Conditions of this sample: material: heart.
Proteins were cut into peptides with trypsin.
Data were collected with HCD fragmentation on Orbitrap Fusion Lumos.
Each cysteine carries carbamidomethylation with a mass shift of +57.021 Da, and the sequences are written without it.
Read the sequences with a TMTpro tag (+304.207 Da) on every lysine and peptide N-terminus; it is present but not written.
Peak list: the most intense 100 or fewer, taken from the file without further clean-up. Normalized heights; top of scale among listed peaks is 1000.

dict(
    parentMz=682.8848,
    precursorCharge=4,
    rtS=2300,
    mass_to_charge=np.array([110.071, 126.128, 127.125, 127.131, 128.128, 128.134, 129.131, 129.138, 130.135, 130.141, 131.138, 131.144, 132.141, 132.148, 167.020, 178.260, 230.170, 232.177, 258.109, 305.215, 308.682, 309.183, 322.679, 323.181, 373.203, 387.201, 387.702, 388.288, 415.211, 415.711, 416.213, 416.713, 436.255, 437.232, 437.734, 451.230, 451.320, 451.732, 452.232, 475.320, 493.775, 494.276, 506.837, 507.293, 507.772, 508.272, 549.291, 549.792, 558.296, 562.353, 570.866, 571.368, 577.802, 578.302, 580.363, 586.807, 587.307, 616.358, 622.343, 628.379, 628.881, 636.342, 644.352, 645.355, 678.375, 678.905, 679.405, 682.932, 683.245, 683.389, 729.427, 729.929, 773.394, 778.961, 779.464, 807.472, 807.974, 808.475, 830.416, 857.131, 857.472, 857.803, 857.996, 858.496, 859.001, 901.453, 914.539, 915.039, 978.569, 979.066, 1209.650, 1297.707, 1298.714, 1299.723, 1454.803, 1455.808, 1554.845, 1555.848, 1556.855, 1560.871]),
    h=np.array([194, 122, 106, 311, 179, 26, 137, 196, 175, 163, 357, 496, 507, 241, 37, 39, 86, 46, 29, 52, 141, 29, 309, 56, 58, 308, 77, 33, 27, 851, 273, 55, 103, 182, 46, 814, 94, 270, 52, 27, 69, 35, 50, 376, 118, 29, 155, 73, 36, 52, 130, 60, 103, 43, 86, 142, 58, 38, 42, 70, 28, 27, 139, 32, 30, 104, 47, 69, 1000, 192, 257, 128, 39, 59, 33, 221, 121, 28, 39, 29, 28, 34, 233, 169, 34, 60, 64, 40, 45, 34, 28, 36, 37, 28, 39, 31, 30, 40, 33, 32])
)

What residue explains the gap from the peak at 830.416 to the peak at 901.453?
The interval measures 71.037 and matches alanine (A), residue mass 71.037.

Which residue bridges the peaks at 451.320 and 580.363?
The peaks are 129.043 apart, matching glutamate (E) with residue mass 129.043.

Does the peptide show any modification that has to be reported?
No, nothing to report.

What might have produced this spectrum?
MAHEGALTGVTTDQKEK, 0.99

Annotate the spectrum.
y1 (451.320) | y2 (580.363) | y3²⁺ (506.837) | y4²⁺ (570.866) | y5²⁺ (628.379) | y6²⁺ (678.905) | y7²⁺ (729.427) | y8²⁺ (778.961) | y9²⁺ (807.472) | y10²⁺ (857.996) | y11²⁺ (914.539) | y13²⁺ (978.569) | b1 (436.255) | b2 (507.293) | b3 (644.352) | b3²⁺ (322.679) | b4 (773.394) | b4²⁺ (387.201) | b5 (830.416) | b5²⁺ (415.711) | b6 (901.453) | b6²⁺ (451.230) | b7²⁺ (507.772) | b8²⁺ (558.296) | b9²⁺ (586.807) | b10²⁺ (636.342) | y2-H2O (562.353) | b8-H2O²⁺ (549.291) | b9-H2O²⁺ (577.802) | a3 (616.358) | int. EGA (258.109) | imm H (110.071) | intact tag (305.215) | reporter ion (126.128) | reporter ion (127.125) | reporter ion (127.131) | reporter ion (128.128) | reporter ion (128.134) | reporter ion (129.131) | reporter ion (129.138) | reporter ion (130.135) | reporter ion (130.141) | reporter ion (131.138) | reporter ion (131.144) | reporter ion (132.141) | reporter ion (132.148) | b3²⁺ M+1 (323.181) | b4²⁺ M+1 (387.702) | b5²⁺ M+1 (416.213) | b5²⁺ M+2 (416.713) | b6²⁺ M+1 (451.732) | b6²⁺ M+2 (452.232) | b7²⁺ M+1 (508.272) | b8-H2O²⁺ M+1 (549.792) | y4²⁺ M+1 (571.368) | b9-H2O²⁺ M+1 (578.302) | b9²⁺ M+1 (587.307) | y5²⁺ M+1 (628.881) | b3 M+1 (645.355) | y6²⁺ M+1 (679.405) | y7²⁺ M+1 (729.929) | y8²⁺ M+1 (779.464) | y9²⁺ M+1 (807.974) | y9²⁺ M+2 (808.475) | y10²⁺ M+1 (858.496) | y10²⁺ M+2 (859.001) | y11²⁺ M+1 (915.039) | y13²⁺ M+1 (979.066)

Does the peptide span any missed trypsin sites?
1, located after K15.

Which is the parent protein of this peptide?
Titin (Ttn, A2ASS6), residues 1828 to 1844.

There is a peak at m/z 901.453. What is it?
The ion b6 accounts for m/z 901.453: the first 6 residues (MAHEGA), charge 1+.

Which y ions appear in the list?
y1, y2, y3, y4, y5, y6, y7, y8, y9, y10, y11 and y13.